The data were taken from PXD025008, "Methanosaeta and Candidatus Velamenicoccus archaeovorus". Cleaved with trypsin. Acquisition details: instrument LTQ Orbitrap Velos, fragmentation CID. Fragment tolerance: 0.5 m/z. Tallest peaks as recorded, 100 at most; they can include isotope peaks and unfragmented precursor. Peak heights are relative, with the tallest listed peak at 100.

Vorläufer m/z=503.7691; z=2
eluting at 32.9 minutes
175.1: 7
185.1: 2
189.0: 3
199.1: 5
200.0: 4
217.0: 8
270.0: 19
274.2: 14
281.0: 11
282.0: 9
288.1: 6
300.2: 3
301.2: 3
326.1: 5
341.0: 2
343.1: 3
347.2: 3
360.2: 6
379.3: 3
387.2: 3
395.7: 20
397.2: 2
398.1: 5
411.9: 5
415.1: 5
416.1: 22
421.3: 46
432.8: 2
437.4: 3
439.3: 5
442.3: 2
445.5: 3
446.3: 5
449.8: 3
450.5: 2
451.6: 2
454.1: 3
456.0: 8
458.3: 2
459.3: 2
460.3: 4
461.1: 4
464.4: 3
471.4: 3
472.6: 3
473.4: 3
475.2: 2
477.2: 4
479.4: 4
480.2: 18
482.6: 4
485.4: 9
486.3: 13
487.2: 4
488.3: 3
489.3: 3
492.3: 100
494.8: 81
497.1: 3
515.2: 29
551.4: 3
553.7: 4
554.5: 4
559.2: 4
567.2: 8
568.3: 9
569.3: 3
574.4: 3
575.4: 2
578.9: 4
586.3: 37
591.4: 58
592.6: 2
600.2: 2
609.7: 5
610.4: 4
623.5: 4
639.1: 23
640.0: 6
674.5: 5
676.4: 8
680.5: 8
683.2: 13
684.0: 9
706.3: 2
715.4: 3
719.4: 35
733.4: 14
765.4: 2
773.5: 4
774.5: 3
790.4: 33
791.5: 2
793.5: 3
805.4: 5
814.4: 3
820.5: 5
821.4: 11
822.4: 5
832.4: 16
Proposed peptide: DTAQVAFVR, 99%
Modifications: none
Calculated monoisotopic mass: 1005.5243 Da
Error: -0.7 ppm
Matched intensity: 62%
Backbone bonds with an ion: 7 of 8
Labelled peaks: 492.3 = y4, 494.8 = precursor-H2O++, 591.4 = y5, 421.3 = y3, 586.3 = b6, 719.4 = y6, 790.4 = y7, 515.2 = b5, 416.1 = b4, 395.7 = y7++, 270.0 = b3-H2O, 832.4 = b8, 274.2 = y2, 733.4 = b7, 568.3 = b6-H2O, 217.0 = b2, 175.1 = y1, 288.1 = b3, 398.1 = b4-H2O, 199.1 = b2-H2O, 773.5 = y7-NH3, 814.4 = b8-H2O, 574.4 = y5-NH3, 715.4 = b7-H2O, 791.5 = y7 isotope, 475.2 = y4-NH3, 592.6 = y5 isotope